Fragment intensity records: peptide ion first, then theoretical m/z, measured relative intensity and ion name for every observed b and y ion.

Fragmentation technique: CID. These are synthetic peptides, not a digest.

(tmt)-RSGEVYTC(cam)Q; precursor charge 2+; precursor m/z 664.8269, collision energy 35
307.107	26	y2
330.187	16	b4++
379.722	7	b5++
386.271	7	b1
408.155	18	y3
461.253	24	b6++
473.303	4	b2
511.777	35	b7++
530.325	17	b3
571.218	16	y4
591.792	100	b8++
659.367	17	b4
758.436	35	b5
856.351	11	y7
921.499	45	b6
943.383	7	y8
1022.547	25	b7
1182.578	6	b8

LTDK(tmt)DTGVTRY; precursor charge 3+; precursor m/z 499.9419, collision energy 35
182.081	5	y1
215.139	14	b2
269.653	1	y4++
330.166	11	b3
338.182	3	y2
344.216	27	b4++
348.687	5	y6++
401.729	36	b5++
406.201	3	y7++
439.230	37	y3
452.253	40	b6++
480.764	11	b7++
530.298	14	b8++
538.298	14	y4
580.822	2	b9++
584.830	12	y8++
595.320	89	y5
642.343	100	y9++
658.872	13	b10++
687.424	4	b4
692.867	13	y10++
696.367	31	y6
802.451	3	b5
811.394	20	y7

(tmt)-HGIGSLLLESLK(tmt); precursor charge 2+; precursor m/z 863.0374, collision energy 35
367.229	37	b1
376.276	90	y1
397.740	2	b6++
424.251	34	b2
454.282	7	b7++
466.305	3	y6++
489.360	27	y2
510.824	3	b8++
522.847	2	y7++
537.335	59	b3
566.363	3	y8++
575.345	11	b9++
576.392	100	y3
594.356	31	b4
618.861	11	b10++
651.416	6	y10++
675.403	13	b11++
679.926	4	y11++
681.388	17	b5
705.434	70	y4
794.472	43	b6
818.518	92	y5
907.556	77	b7
931.603	76	y6
1020.640	51	b8
1044.687	30	y7
1131.719	24	y8
1149.683	74	b9
1188.740	99	y9
1236.715	20	b10
1301.824	17	y10
1349.799	23	b11
1358.846	84	y11

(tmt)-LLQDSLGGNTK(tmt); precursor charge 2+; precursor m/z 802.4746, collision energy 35
343.254	20	b1
376.276	10	y1
456.338	20	b2
477.323	8	y2
584.397	15	b3
591.366	5	y3
648.388	12	y4
699.424	100	b4
705.409	38	y5
786.456	16	b5
818.493	11	y6
899.540	18	b6
905.525	93	y7
956.561	9	b7
1013.583	4	b8
1020.552	22	y8
1127.626	10	b9
1148.611	21	y9
1228.673	6	b10
1261.695	31	y10

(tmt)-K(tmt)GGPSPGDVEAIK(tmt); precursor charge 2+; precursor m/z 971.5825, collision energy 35
376.276	42	y1
489.360	9	y2
491.808	2	b6++
529.308	2	y8++
560.397	30	y3
577.832	11	b8++
587.428	30	b1
621.351	2	y10++
627.366	9	b9++
644.450	19	b2
649.861	4	y11++
678.372	8	y12++
689.440	19	y4
691.888	9	b10++
701.471	17	b3
727.406	19	b11++
783.948	9	b12++
788.508	74	y5
798.524	11	b4
885.556	45	b5
903.535	17	y6
960.556	6	y7
1039.630	13	b7
1057.609	43	y8
1154.657	100	b8
1241.694	21	y10
1253.725	13	b9
1298.715	25	y11
1355.737	26	y12
1382.768	36	b10
1453.805	9	b11
1566.889	45	b12

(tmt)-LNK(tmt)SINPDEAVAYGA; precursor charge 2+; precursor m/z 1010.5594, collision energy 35
613.387	2	b7++
670.901	43	b8++
680.325	1	y7
735.422	38	b9++
770.940	6	b10++
814.555	3	b3
820.475	100	b11++
855.993	2	b12++
892.405	4	y9
901.587	37	b4
937.525	1	b13++
966.036	62	b14++
1014.671	3	b5
1128.714	17	b6
1340.794	5	b8
1469.836	3	b9
1639.942	2	b11

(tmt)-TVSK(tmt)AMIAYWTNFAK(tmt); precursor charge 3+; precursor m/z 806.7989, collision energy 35
331.218	3	b1
376.276	19	y1
430.286	4	b2
437.792	4	b4++
447.313	21	y2
473.310	16	b5++
498.279	1	y6++
517.318	3	b3
538.831	57	b6++
579.811	1	y7++
594.381	27	y3
595.373	52	b7++
615.329	2	y8++
630.891	98	b8++
671.871	1	y9++
708.424	29	y4
712.423	100	b9++
737.392	2	y10++
772.910	4	y11++
809.472	3	y5
855.986	30	b11++
874.576	1	b4
913.008	30	b12++
945.613	3	b5
951.539	2	y12++
986.542	19	b13++
995.055	2	y13++
995.551	33	y6
1022.061	21	b14++
1044.589	4	y14++
1076.654	3	b6
1158.615	15	y7
1189.738	5	b7
1229.652	10	y8
1260.775	4	b8
1342.736	3	y9
1423.838	4	b9

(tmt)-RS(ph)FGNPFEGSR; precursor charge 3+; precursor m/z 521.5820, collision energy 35
175.119	3	y1
193.639	4	b1++
277.138	14	b2++
319.172	12	y3
346.672	12	y6++
350.673	2	b3++
379.183	14	b4++
386.271	4	b1
403.693	2	y7++
436.205	100	b5++
448.215	10	y4
484.731	6	b6++
505.738	19	y9++
558.265	5	b7++
595.283	6	y5
622.787	11	b8++
651.297	2	b9++
692.336	76	y6
694.814	9	b10++
757.360	1	b4
806.379	15	y7
863.401	5	y8
871.402	3	b5
1010.469	8	y9

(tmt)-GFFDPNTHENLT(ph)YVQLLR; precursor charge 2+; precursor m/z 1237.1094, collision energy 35
401.287	2	y3
434.260	5	b2
529.346	4	y4
581.328	4	b3
600.313	12	y9++
628.414	6	y5
694.825	2	b10++
696.355	100	b4
733.364	1	y11++
751.367	2	b11++
791.477	20	y6
793.408	3	b5
841.874	1	b12++
889.435	5	y14++
907.451	5	b6
923.406	2	b13++
946.949	3	y15++
972.491	5	y7
1008.499	8	b7
1020.483	5	y16++
1085.575	2	y8
1093.511	6	b16++
1145.558	7	b8
1150.053	7	b17++
1199.618	9	y9
1274.600	6	b9
1328.661	1	y10
1388.643	4	b10
1465.720	2	y11
1501.727	4	b11
1566.768	3	y12
1680.811	31	y13
1682.741	1	b12
1777.863	29	y14
1845.805	2	b13
1944.873	2	b14